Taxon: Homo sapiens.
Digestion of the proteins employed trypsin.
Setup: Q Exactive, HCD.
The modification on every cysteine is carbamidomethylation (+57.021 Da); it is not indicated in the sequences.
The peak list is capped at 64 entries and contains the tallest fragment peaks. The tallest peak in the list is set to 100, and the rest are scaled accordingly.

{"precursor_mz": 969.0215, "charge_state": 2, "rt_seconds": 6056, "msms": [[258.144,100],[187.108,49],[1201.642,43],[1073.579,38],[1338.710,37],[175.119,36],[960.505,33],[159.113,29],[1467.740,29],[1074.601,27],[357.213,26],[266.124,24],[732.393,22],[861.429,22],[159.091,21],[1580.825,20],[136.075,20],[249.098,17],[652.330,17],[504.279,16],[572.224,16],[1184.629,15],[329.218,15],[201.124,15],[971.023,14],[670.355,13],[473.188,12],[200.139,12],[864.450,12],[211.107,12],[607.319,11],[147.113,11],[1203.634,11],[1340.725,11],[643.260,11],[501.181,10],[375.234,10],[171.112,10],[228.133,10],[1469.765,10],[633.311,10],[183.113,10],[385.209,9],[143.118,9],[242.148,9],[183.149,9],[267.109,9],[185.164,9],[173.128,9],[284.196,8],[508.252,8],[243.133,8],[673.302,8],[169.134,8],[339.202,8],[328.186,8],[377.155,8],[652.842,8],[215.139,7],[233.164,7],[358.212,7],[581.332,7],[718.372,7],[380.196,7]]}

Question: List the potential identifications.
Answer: SVAVLEHQLVEVEETVR 0.99

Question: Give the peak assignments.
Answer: [(175.119, "y1"), (375.234, "y3"), (504.279, "y4"), (732.393, "y6"), (861.429, "y7"), (960.505, "y8"), (1073.579, "y9"), (1201.642, "y10"), (1338.710, "y11"), (1467.740, "y12"), (1580.825, "y13"), (187.108, "b2"), (258.144, "b3"), (357.213, "b4"), (864.450, "b8"), (358.212, "y3-17"), (339.202, "b4-18"), (581.332, "b6-18"), (159.113, "a2"), (329.218, "a4"), (143.118, "internal VA-28"), (171.112, "internal VA"), (173.128, "internal TV-28"), (183.113, "internal TV-18"), (201.124, "internal TV"), (215.139, "internal LE-28"), (242.148, "internal QL"), (243.133, "internal LE"), (249.098, "internal EH-18"), (266.124, "internal HQ"), (267.109, "internal EH"), (284.196, "internal AVL"), (328.186, "internal VEV"), (380.196, "internal LEH"), (508.252, "internal LEHQ")]

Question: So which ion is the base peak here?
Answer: m/z 258.144, ion b3, the first 3 residues (SVA), charge 1+.

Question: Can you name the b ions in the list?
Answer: b2, b3, b4 and b8.